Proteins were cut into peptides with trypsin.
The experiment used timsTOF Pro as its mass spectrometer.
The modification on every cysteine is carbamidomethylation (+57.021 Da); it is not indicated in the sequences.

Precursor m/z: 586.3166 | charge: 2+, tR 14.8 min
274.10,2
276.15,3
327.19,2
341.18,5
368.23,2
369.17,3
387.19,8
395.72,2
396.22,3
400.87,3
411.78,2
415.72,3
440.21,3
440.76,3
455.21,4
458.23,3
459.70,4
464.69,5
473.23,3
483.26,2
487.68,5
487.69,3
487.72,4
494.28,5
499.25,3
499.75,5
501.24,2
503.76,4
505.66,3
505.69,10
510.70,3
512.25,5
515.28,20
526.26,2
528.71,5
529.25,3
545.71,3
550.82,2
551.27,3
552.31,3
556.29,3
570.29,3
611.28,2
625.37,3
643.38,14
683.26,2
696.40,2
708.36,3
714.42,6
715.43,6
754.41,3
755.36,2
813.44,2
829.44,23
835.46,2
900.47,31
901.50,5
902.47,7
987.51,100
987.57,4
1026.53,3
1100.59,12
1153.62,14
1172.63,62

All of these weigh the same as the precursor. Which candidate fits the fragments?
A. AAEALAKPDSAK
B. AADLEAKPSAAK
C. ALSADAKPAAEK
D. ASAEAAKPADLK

Option: C; peptide: ALSADAKPAAEK.

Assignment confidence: almost certain, 99%
Assigned peaks:
274.10  int SAD
276.15  y2
368.23  int AKPA
387.19  int LSAD
440.21  b5-H2O
458.23  b5
515.28  y5
529.25  b6
625.37  y6-H2O
643.38  y6
696.40  y7-H2O
714.42  y7
754.41  b8
829.44  y8
900.47  y9
987.51  y10
1100.59  y11